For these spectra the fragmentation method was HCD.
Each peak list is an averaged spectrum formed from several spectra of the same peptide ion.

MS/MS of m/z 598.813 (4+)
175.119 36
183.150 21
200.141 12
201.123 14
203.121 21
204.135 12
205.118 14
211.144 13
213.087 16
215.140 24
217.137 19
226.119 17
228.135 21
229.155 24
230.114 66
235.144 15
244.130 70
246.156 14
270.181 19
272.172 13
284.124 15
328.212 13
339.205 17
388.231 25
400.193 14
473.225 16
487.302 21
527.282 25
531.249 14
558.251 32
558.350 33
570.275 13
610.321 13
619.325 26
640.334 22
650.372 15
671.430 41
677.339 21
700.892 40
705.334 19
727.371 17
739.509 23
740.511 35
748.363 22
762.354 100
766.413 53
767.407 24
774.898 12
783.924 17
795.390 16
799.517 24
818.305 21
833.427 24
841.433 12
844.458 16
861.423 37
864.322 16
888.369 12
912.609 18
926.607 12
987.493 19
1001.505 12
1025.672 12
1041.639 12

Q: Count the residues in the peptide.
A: It has 23 residues.

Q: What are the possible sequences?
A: GRADTGFGVMTEEELKLAVAAAR 99%

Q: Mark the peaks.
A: y1 (175.119), y2 (246.156), y4 (388.231), b4 (400.193), y5 (487.302), y12++ (650.372), y7 (671.430), a7 (677.339), y13++ (700.892), b7 (705.334), b8 (762.354), y14++ (766.413), y8 (799.517), a9 (833.427), y16++ (844.458), b9 (861.423), y9 (912.609), y10 (1041.639)

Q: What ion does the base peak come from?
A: Peak m/z 762.354 -> b8: the first 8 residues (GRADTGFG), charge 1+.